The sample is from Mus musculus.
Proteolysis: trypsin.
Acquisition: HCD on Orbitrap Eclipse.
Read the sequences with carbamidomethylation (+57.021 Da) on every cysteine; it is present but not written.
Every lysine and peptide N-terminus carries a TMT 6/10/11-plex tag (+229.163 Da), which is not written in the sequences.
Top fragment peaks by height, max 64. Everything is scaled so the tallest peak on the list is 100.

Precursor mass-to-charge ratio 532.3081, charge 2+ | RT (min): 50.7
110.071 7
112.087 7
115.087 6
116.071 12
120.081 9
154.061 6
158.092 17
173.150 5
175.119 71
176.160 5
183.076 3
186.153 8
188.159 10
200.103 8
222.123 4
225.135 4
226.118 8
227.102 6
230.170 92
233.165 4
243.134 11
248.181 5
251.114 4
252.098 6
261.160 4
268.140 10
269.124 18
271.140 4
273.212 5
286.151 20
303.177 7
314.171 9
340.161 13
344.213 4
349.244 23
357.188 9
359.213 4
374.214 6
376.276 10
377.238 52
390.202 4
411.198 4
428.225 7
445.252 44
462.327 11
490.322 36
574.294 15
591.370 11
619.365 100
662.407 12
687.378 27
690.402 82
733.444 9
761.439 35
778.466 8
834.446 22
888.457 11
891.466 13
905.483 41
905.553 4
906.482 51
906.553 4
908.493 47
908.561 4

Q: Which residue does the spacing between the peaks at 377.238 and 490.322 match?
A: The difference is 113.084, which corresponds to leucine or isoleucine (L/I), residue mass 113.084.

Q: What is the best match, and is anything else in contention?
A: FIEAAQR
Confidence: 0.99

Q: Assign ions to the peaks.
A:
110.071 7 unknown
112.087 7 imm(R-NH3)
115.087 6 unknown
116.071 12 unknown
120.081 9 imm(F)
154.061 6 unknown
158.092 17 y1-NH3+
173.150 5 unknown
175.119 71 y1+
176.160 5 unknown
183.076 3 unknown
186.153 8 unknown
188.159 10 unknown
200.103 8 internal AQ
222.123 4 unknown
225.135 4 unknown
226.118 8 unknown
227.102 6 unknown
230.170 92 whole tag
233.165 4 unknown
243.134 11 internal IE
248.181 5 unknown
251.114 4 unknown
252.098 6 unknown
261.160 4 unknown
268.140 10 unknown
269.124 18 unknown
271.140 4 internal AAQ
273.212 5 unknown
286.151 20 y2-NH3+
303.177 7 y2+
314.171 9 internal IEA
340.161 13 unknown
344.213 4 unknown
349.244 23 a1+
357.188 9 y3-NH3+
359.213 4 unknown
374.214 6 y3+
376.276 10 unknown
377.238 52 b1+
390.202 4 unknown
411.198 4 unknown
428.225 7 y4-NH3+
445.252 44 y4+
462.327 11 a2+
490.322 36 b2+
574.294 15 y5+
591.370 11 a3+
619.365 100 b3+
662.407 12 a4+
687.378 27 y6+
690.402 82 b4+
733.444 9 a5+
761.439 35 b5+
778.466 8 unknown
834.446 22 unknown
888.457 11 unknown
891.466 13 unknown
905.483 41 unknown
905.553 4 unknown
906.482 51 unknown
906.553 4 unknown
908.493 47 unknown
908.561 4 unknown

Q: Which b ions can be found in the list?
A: b1, b2, b3, b4 and b5.

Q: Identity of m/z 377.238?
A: At m/z 377.238 the ion is b1+, which denotes the first residue (F), charge 1+.

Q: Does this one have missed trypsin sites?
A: Zero missed sites.